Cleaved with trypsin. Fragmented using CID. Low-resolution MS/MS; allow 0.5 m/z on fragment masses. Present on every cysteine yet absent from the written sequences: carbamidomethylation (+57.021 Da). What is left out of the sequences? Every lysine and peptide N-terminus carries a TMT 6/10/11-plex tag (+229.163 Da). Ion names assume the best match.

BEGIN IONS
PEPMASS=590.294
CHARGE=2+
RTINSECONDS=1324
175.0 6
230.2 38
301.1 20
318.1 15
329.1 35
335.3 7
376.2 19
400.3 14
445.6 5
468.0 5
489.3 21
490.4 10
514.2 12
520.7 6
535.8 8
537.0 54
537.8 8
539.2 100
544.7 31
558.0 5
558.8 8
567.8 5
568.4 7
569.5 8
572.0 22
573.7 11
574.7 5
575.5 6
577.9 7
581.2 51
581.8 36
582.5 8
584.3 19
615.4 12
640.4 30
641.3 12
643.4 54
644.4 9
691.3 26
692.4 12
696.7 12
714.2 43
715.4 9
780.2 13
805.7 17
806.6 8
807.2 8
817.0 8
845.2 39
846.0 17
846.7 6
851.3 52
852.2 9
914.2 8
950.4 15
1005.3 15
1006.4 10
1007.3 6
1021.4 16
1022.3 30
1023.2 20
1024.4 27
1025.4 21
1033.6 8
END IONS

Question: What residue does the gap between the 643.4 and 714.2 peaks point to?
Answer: With a residue mass of 71.0, alanine (A) matches the gap of 70.8.

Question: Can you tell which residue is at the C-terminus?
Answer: Arginine, R.

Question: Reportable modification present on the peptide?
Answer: No reportable modification.

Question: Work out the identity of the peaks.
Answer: {"537.0": "y(4)", "643.4": "b(4)", "851.3": "y(7)", "581.2": "precursor-18(2+)", "714.2": "b(5)", "845.2": "b(6)", "329.1": "b(1)", "301.1": "a(1)", "1005.3": "b(7)", "400.3": "b(2)", "780.2": "y(6)", "514.2": "b(3)", "1006.4": "b(7) 13C", "715.4": "b(5) 13C", "852.2": "y(7) 13C", "644.4": "b(4) 13C", "175.0": "y(1)"}

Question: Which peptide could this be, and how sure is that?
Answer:
1) VANEAMCR, very high

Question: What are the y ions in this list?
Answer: y1, y4, y6 and y7.

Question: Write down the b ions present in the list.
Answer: b1, b2, b3, b4, b5, b6 and b7.

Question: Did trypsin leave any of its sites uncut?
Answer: Zero missed sites.